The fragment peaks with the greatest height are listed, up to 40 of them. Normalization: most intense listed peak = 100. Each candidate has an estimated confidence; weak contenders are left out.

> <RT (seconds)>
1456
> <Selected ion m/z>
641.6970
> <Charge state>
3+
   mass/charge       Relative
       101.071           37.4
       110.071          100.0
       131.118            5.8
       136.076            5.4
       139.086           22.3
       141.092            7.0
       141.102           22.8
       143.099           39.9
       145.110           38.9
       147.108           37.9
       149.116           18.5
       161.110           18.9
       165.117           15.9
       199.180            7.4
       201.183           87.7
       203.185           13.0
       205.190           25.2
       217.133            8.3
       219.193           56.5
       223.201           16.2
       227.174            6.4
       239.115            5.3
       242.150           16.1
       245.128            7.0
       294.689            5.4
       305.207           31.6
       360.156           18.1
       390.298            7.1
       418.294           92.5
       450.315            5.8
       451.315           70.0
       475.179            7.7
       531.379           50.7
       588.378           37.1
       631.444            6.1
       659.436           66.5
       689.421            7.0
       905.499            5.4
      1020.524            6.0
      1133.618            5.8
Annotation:
mz,ion
110.071,imm H
418.294,b1
451.315,y1
659.436,b3
531.379,b2
101.071,imm Q
588.378,y2
360.156,internal-PFD
242.150,internal-LQ
217.133,internal-PF-CO
475.179,internal-PFDD
390.298,a1
689.421,y3
245.128,internal-PF
631.444,a3
1020.524,y6
1133.618,b7
294.689,y2^2+
905.499,y5
239.115,internal-TH
Match: (itraq8)-ILQPFDDTTHK(itraq8)
ID confidence: confident
Other possibilities: none
PTMs: an iTRAQ 8-plex tag on the N-terminus and an iTRAQ 8-plex tag on K11
Elemental formula: C73[13C]14H139N21[15N]2O25
Calculated monoisotopic mass: 1922.0723 Da
Mass error: -1.6 ppm
Share of listed intensity explained: 54%
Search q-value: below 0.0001
From protein: Apolipoprotein A-I-1-like (A0A3Q1F658)
Protein positions: 41-51
Protein's organism: Acanthochromis polyacanthus
Precursor neutral mass: 1922.069 Da

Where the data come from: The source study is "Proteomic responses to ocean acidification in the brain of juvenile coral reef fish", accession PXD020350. The sample was prepared from Acanthochromis polyacanthus. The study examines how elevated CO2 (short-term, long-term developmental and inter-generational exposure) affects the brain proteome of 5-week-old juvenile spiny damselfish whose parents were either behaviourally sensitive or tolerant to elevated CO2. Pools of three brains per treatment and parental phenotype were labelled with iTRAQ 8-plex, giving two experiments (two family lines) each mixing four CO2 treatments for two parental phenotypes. Conditions of this sample: material: whole brain; time: juvenile, 5 weeks old; extract: protein, tryptic peptides, SCX fractionated; mixed channels: control and elevated CO2 (short-term, long-term, inter-generational) for sensitive and tolerant parental phenotypes. Digestion protease: trypsin. MS used: Q Exactive HF.